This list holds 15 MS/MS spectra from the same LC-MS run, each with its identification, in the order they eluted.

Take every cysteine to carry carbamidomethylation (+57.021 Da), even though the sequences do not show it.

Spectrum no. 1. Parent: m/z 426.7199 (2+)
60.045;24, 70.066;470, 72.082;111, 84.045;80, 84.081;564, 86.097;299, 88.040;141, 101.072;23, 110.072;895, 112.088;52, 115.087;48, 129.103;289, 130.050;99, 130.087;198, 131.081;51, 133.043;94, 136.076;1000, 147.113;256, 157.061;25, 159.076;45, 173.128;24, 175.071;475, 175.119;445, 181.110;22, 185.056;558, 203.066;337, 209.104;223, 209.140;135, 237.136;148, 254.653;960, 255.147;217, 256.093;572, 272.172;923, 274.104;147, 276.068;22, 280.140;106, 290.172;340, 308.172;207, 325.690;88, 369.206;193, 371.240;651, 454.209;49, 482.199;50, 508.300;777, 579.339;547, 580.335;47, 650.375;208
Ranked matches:
#1 DSAAHVPR, probability 99%
Monoisotopic mass: 851.4250 Da
Backbone bonds with an ion: 7 of 7
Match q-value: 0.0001
Fragment ions: imm. S at 60.045; imm. P at 70.066; imm. V at 72.082; a1 at 88.040; imm. H at 110.072; imm. R-NH3 at 112.088; internal-SA-CO at 131.081; internal-SA at 159.076; a2 at 175.071; y1 at 175.119; internal-AH-CO at 181.110; b2-H2O at 185.056; b2 at 203.066; internal-AH at 209.104; internal-HV-CO at 209.140; internal-HV at 237.136; y4(2+) at 254.653; y2-NH3 at 255.147; b3-H2O at 256.093; y2 at 272.172; b3 at 274.104; internal-AAH at 280.140; y5(2+) at 290.172; internal-AHV at 308.172; y6(2+) at 325.690; y7(2+) at 369.206; y3 at 371.240; b5 at 482.199; y4 at 508.300; y5 at 579.339; y6 at 650.375

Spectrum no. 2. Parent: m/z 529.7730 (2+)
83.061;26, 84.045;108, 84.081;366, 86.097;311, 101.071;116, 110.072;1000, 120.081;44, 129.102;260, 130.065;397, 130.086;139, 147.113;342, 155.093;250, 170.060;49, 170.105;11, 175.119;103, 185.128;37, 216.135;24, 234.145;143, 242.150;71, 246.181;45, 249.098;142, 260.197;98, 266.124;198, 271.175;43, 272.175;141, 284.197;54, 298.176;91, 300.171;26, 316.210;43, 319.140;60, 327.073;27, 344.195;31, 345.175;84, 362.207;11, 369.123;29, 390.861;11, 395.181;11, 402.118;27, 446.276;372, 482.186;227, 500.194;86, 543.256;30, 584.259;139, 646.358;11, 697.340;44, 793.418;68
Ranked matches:
#1 HQFGNLQSK, probability 99%
Monoisotopic mass: 1057.5305 Da
Backbone bonds with an ion: 6 of 8
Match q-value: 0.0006
Fragment ions: imm. Q-NH3 at 84.045; imm. K-NH3 at 84.081; imm. L/I at 86.097; imm. Q at 101.071; imm. H at 110.072; imm. F at 120.081; y1-H2O at 129.102; y1-NH3 at 130.086; y1 at 147.113; y2-H2O at 216.135; y2 at 234.145; internal-LQ at 242.150; b2-NH3 at 249.098; b2 at 266.124; internal-FGN at 319.140; y3-H2O at 344.195; y3-NH3 at 345.175; y3 at 362.207; b3-H2O at 395.181; b5 at 584.259; y6 at 646.358; b6 at 697.340; y7 at 793.418

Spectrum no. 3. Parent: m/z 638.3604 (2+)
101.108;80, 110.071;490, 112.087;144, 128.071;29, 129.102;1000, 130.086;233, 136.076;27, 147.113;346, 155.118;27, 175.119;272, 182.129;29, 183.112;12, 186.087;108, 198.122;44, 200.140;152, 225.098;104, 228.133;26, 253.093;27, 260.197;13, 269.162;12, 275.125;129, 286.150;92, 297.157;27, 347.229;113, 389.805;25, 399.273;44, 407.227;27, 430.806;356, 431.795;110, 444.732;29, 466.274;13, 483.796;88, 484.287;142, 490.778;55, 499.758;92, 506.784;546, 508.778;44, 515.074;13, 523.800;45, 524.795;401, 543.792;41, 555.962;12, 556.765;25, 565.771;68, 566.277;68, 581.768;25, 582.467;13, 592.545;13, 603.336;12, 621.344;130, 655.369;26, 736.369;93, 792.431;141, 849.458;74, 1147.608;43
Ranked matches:
#1 KANLLDHHSIK, probability 99%
Monoisotopic mass: 1274.7095 Da
Backbone bonds with an ion: 9 of 10
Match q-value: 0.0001
Fragment ions: a1 at 101.108; imm. H at 110.071; y1-H2O at 129.102; y1-NH3 at 130.086; y1 at 147.113; b2-H2O at 182.129; b2-NH3 at 183.112; b2 at 200.140; y2 at 260.197; b3-NH3 at 297.157; y3 at 347.229; y4-H2O at 466.274; y4 at 484.287; b9-H2O(2+) at 499.758; y5-H2O at 603.336; y5 at 621.344; b6 at 655.369; y6 at 736.369; b7 at 792.431; y7 at 849.458; y10 at 1147.608

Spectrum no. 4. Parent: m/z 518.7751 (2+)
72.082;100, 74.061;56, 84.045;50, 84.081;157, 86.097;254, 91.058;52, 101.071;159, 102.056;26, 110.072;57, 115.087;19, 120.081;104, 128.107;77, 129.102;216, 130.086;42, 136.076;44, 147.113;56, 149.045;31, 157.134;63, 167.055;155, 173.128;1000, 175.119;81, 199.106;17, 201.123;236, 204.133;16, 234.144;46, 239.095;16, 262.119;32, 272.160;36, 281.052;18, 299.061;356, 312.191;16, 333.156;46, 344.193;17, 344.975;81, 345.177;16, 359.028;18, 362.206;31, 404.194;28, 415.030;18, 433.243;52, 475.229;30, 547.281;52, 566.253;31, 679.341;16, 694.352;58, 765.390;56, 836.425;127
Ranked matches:
#1 TVAAFNAQSK, probability 99%
Monoisotopic mass: 1035.5349 Da
Backbone bonds with an ion: 8 of 9
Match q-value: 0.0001
Fragment ions: imm. V at 72.082; a1 at 74.061; imm. Q-NH3 at 84.045; imm. K-NH3 at 84.081; imm. Q at 101.071; imm. F at 120.081; y1-H2O at 129.102; y1-NH3 at 130.086; y1 at 147.113; a2 at 173.128; b2 at 201.123; y2 at 234.144; internal-FN at 262.119; b3 at 272.160; internal-AFN at 333.156; y3-H2O at 344.193; y3-NH3 at 345.177; y3 at 362.206; internal-AAFN at 404.194; y4 at 433.243; y5 at 547.281; y6 at 694.352; y7 at 765.390; y8 at 836.425

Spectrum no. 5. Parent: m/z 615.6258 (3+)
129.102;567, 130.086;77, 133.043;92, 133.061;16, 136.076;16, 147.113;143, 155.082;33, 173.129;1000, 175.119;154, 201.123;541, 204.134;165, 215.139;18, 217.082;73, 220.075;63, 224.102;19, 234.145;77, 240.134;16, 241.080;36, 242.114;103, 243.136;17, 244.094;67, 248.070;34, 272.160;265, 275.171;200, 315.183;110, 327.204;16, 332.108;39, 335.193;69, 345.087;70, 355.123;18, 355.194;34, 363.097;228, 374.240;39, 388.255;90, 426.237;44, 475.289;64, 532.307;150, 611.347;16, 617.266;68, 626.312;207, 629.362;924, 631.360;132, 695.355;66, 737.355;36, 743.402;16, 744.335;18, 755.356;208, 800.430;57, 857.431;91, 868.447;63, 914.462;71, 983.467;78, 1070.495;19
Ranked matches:
#1 SLAASEDQENGNPGSLAGK, probability 99%
Monoisotopic mass: 1843.8548 Da
Backbone bonds with an ion: 12 of 18
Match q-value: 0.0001
Fragment ions: y1-H2O at 129.102; y1-NH3 at 130.086; y1 at 147.113; internal-PG at 155.082; a2 at 173.129; b2 at 201.123; y2 at 204.134; internal-SE at 217.082; internal-PGS-H2O at 224.102; internal-PGS at 242.114; internal-DQ at 244.094; b3 at 272.160; y3 at 275.171; y7(2+) at 315.183; internal-SED at 332.108; internal-PGSL at 355.194; y4 at 388.255; internal-PGSLA at 426.237; y5 at 475.289; y6 at 532.307; y7-H2O at 611.347; y7 at 629.362; y8 at 743.402; y9 at 800.430; y10 at 914.462

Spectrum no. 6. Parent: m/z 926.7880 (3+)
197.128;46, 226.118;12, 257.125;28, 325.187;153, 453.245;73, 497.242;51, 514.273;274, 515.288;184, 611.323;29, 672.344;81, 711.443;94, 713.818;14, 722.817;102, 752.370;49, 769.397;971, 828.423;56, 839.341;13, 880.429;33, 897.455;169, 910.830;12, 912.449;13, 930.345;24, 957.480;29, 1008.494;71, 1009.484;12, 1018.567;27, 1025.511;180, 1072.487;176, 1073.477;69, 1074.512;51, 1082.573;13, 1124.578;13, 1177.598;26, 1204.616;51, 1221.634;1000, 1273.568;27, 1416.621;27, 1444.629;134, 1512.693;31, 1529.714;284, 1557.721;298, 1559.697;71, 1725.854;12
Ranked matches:
#1 GRVTTPSEEDSNNGLPVQQPGTPNQR, probability 99%
Monoisotopic mass: 2777.3329 Da
Backbone bonds with an ion: 12 of 25
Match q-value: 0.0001
Fragment ions: internal-PV at 197.128; internal-QP at 226.118; internal-QQ at 257.125; internal-PVQ at 325.187; internal-PVQQ at 453.245; y4-NH3 at 497.242; y4 at 514.273; b5 at 515.288; y11(2+) at 611.323; y6 at 672.344; b14-H2O(2+) at 713.818; b14(2+) at 722.817; y7-NH3 at 752.370; y7 at 769.397; b8 at 828.423; y8-NH3 at 880.429; y8 at 897.455; y9-NH3 at 1008.494; y9 at 1025.511; b10 at 1072.487; y10 at 1124.578; y11-NH3 at 1204.616; y11 at 1221.634; b12 at 1273.568; b14 at 1444.629; a15 at 1529.714; b15 at 1557.721

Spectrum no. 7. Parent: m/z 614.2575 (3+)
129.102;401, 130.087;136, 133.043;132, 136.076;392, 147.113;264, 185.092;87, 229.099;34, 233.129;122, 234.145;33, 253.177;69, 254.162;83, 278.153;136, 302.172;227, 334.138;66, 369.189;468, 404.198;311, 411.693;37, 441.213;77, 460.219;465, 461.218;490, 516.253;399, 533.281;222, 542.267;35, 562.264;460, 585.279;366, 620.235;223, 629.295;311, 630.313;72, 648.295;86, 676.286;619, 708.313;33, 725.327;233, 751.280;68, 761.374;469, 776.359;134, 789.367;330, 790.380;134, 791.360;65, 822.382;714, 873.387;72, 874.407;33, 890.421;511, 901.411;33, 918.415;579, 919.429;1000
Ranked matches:
#1 KDSECMENAFSTYMK, probability 98%
Monoisotopic mass: 1839.7478 Da
Backbone bonds with an ion: 8 of 14
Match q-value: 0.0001
Fragment ions: y1-H2O at 129.102; y1-NH3 at 130.087; imm. C(cam) at 133.043; imm. Y at 136.076; y1 at 147.113; y2 at 278.153; y3 at 441.213; y4 at 542.267; b5 at 620.235; y5 at 629.295; b6 at 751.280; y6 at 776.359

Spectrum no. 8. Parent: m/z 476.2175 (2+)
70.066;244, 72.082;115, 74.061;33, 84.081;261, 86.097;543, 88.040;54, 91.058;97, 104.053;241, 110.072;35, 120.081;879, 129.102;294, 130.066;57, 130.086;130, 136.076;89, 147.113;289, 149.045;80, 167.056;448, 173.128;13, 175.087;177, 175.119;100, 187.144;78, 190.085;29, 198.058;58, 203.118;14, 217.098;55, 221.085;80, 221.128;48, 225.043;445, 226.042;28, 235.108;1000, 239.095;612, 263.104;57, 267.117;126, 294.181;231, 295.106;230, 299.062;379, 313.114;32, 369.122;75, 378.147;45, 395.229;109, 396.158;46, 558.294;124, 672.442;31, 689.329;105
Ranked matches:
#1 DFMYTFK, probability 99%
Monoisotopic mass: 950.4208 Da
Backbone bonds with an ion: 5 of 6
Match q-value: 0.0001
Fragment ions: imm. T at 74.061; imm. K-NH3 at 84.081; a1 at 88.040; imm. M at 104.053; imm. F at 120.081; y1-H2O at 129.102; y1-NH3 at 130.086; imm. Y at 136.076; y1 at 147.113; a2 at 235.108; b2 at 263.104; y2 at 294.181; internal-MYT-H2O at 378.147; y3 at 395.229; internal-MYT at 396.158; y4 at 558.294; y5 at 689.329

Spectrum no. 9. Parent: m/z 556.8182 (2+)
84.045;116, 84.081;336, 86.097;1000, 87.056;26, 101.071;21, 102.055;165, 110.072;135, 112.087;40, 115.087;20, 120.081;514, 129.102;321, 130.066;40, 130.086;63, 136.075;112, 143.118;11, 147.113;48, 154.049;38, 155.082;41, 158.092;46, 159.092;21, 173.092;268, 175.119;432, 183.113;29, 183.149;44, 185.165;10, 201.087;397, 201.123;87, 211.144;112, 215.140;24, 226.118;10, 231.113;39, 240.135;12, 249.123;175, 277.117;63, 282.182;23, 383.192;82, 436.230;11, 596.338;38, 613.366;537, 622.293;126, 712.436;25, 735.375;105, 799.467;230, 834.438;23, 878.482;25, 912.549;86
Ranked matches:
#1 AEISVPLIDR, probability 99%
Monoisotopic mass: 1111.6237 Da
Backbone bonds with an ion: 5 of 9
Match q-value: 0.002
Fragment ions: imm. E-H2O at 84.045; imm. L/I at 86.097; imm. E at 102.055; imm. R-NH3 at 112.087; y1-NH3 at 158.092; a2 at 173.092; y1 at 175.119; internal-IS-H2O at 183.113; internal-PL-CO at 183.149; b2 at 201.087; internal-IS at 201.123; internal-PL at 211.144; b4-H2O at 383.192; y5-NH3 at 596.338; y5 at 613.366; y6 at 712.436; y7 at 799.467; y8 at 912.549

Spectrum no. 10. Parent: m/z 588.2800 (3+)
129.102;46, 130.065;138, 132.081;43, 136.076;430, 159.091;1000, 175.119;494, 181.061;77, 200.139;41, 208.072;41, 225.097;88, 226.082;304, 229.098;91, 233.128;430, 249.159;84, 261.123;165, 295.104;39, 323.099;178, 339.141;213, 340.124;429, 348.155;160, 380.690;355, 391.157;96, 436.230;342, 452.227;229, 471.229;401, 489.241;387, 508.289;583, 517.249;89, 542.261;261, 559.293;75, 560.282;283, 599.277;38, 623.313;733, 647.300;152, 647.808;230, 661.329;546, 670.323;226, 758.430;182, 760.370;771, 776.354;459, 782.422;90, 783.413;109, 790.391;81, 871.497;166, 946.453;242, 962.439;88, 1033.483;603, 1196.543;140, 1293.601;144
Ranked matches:
#1 QNNIPYSWHDFVSR, probability 99%
Monoisotopic mass: 1761.8223 Da
Backbone bonds with an ion: 8 of 13
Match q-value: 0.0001
Fragment ions: imm. Y at 136.076; imm. W at 159.091; y1 at 175.119; b2-H2O at 225.097; b2-NH3 at 226.082; internal-PY-CO at 233.128; internal-PY at 261.123; b3-H2O at 339.141; b3-NH3 at 340.124; internal-PYS at 348.155; y6(2+) at 380.690; b4-H2O at 452.227; y4 at 508.289; y8(2+) at 517.249; y5 at 623.313; y10(2+) at 647.300; y6 at 760.370; y7 at 946.453; y8 at 1033.483; y9 at 1196.543; y10 at 1293.601

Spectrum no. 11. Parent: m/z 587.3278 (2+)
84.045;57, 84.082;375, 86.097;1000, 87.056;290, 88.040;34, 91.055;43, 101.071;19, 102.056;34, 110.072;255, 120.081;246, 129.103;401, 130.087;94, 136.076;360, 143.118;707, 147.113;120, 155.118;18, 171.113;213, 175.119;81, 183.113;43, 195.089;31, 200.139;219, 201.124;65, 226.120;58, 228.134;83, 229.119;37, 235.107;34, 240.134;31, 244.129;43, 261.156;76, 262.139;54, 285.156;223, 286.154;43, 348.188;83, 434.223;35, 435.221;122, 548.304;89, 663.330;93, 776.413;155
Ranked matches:
#1 GLNILDLSSNK, probability 99%
Monoisotopic mass: 1172.6401 Da
Backbone bonds with an ion: 9 of 10
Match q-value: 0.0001
Fragment ions: imm. K-NH3 at 84.082; imm. L/I at 86.097; imm. N at 87.056; imm. D at 88.040; y1-H2O at 129.103; y1-NH3 at 130.087; a2 at 143.118; y1 at 147.113; b2 at 171.113; internal-LS-H2O at 183.113; internal-LN-CO at 200.139; internal-LS at 201.124; internal-LN at 228.134; internal-LD at 229.119; y2-NH3 at 244.129; y2 at 261.156; b3 at 285.156; y3 at 348.188; y4 at 435.221; y5 at 548.304; y6 at 663.330; y7 at 776.413

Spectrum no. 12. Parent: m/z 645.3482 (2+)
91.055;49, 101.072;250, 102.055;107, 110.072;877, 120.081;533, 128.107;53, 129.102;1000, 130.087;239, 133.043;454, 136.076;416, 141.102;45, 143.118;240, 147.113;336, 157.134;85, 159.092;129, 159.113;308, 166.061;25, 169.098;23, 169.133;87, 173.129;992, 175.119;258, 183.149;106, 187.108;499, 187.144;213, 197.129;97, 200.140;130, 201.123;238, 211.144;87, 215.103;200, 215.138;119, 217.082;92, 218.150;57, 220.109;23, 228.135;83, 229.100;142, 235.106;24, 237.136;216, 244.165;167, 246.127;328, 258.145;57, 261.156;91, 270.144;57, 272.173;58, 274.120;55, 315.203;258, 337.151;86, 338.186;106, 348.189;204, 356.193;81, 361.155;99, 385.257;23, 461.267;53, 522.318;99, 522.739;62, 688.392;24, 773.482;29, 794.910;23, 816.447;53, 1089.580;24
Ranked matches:
#1 SICIQNLLSNK, probability 99%
Monoisotopic mass: 1288.6809 Da
Backbone bonds with an ion: 8 of 10
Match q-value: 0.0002
Fragment ions: imm. Q at 101.072; y1-H2O at 129.102; y1-NH3 at 130.087; imm. C(cam) at 133.043; y1 at 147.113; a2 at 173.129; b2 at 201.123; y2 at 261.156; y3 at 348.189; internal-IQN at 356.193; b3 at 361.155; y4 at 461.267; y6 at 688.392; y7 at 816.447; y9 at 1089.580

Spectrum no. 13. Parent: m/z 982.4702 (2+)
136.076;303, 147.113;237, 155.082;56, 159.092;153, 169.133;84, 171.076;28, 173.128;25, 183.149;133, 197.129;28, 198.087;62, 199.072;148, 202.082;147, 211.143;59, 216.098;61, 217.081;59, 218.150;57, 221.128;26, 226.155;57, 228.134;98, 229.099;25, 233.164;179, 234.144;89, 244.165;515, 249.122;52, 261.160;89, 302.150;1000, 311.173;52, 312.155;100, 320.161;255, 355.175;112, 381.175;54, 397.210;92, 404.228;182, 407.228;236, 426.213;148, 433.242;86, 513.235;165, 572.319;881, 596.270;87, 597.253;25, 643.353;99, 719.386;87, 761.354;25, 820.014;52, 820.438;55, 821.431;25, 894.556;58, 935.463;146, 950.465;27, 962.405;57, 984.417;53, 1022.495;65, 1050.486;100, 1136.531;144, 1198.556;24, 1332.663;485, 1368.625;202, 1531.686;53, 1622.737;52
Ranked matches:
#1 ESLNSTPVNSDTFPAWAK, probability 99%
Monoisotopic mass: 1962.9323 Da
Backbone bonds with an ion: 11 of 17
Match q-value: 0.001
Fragment ions: y1 at 147.113; imm. W at 159.092; b2-H2O at 199.072; b2 at 217.081; y2 at 218.150; internal-PVN at 311.173; b3-H2O at 312.155; internal-PAW at 355.175; y3 at 404.228; internal-PAWA at 426.213; b5-H2O at 513.235; y5 at 572.319; y6 at 719.386; y7 at 820.438; y8 at 935.463; y9 at 1022.495; y10 at 1136.531; y12 at 1332.663

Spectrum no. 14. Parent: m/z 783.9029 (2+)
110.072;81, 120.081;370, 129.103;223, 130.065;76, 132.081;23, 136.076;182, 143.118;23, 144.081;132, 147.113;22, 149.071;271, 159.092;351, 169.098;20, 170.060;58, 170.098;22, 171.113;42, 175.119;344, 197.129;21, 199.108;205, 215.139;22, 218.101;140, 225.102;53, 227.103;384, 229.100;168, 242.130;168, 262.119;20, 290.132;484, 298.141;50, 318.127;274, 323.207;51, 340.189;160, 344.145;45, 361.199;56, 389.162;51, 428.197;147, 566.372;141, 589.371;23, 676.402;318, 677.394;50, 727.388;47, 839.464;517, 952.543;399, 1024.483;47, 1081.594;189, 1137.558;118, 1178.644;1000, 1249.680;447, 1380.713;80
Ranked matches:
#1 WMAPELYSTVTLR, probability 99%
Monoisotopic mass: 1565.7912 Da
Backbone bonds with an ion: 9 of 12
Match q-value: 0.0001
Fragment ions: imm. Y at 136.076; imm. W at 159.092; internal-AP at 169.098; y1 at 175.119; internal-TL-H2O at 197.129; internal-PE-CO at 199.108; internal-TL at 215.139; internal-PE at 227.103; a2 at 290.132; internal-APE at 298.141; b2 at 318.127; internal-PEL at 340.189; b3 at 389.162; y5 at 589.371; y6 at 676.402; y7 at 839.464; y8 at 952.543; y9 at 1081.594; y10 at 1178.644; y11 at 1249.680; y12 at 1380.713

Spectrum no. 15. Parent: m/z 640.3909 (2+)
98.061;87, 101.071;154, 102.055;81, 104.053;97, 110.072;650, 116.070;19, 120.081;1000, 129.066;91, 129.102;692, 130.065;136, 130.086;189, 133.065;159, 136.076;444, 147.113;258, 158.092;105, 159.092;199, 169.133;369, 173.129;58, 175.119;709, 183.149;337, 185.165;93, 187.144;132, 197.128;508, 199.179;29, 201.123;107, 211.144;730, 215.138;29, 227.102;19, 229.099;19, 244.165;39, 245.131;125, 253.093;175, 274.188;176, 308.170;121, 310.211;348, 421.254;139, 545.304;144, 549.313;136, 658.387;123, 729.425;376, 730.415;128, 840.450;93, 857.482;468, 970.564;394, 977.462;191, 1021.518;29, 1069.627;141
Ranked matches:
#1 LPVIQALAAEVR, probability 99%
Monoisotopic mass: 1278.7660 Da
Backbone bonds with an ion: 8 of 11
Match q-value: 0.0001
Fragment ions: imm. Q at 101.071; imm. E at 102.055; y1-NH3 at 158.092; y1 at 175.119; a2 at 183.149; b2 at 211.144; y2 at 274.188; b3 at 310.211; y5 at 545.304; y6 at 658.387; y7 at 729.425; y8-NH3 at 840.450; y8 at 857.482; y9 at 970.564; y10 at 1069.627

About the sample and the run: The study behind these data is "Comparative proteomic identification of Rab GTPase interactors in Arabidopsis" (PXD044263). Sample origin: Arabidopsis thaliana. Experimental condition: strain: Col-0; material: roots; treatment: naphthyl acetic acid; dose: 5 µM; time: 3 days after treatment (17 days growth); medium: 0.3x Murashige and Skoog, 1% sucrose, liquid; extract: anti-GFP co-immunoprecipitation of crosslinked microsomes. Protease used: trypsin. Run on Q Exactive.